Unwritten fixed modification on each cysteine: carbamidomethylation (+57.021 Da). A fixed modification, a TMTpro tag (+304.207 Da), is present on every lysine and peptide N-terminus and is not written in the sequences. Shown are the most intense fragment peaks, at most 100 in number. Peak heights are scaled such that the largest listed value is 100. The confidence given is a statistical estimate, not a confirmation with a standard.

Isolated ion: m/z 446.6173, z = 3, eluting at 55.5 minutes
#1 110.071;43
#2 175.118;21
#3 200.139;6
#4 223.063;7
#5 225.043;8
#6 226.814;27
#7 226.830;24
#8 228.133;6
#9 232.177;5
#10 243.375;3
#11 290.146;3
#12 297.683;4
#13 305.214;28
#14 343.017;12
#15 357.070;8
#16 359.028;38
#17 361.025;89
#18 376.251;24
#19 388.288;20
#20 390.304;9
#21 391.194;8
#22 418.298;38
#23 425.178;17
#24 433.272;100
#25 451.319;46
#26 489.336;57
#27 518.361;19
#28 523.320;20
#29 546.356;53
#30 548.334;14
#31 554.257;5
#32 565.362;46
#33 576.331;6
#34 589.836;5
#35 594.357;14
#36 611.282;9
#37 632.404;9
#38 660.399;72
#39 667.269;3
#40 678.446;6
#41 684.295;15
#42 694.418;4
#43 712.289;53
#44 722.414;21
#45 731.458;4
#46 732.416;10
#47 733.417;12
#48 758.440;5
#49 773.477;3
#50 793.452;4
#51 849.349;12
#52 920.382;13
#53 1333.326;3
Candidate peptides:
* AGINLNK [90%]
* AGININK [5%]
The sequence fits with Ile and with Leu.
PTMs: only the fixed ones | Formula: C47[13C]14H106N12[15N]4O16 | Precursor mass error: -1.7 ppm | Bond coverage: 6 of 6 | Residues whose order the peaks leave open: none
Annotated peaks under the best match:
305.214,tag ion
376.251,b1
433.272,b2
451.319,y1
518.361,a3
546.356,b3
548.334,y2-NH3
565.362,y2
632.404,a4
660.399,b4
678.446,y3
773.477,b5

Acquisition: The sample was digested using trypsin. The experiment used Orbitrap Fusion Lumos as its mass spectrometer.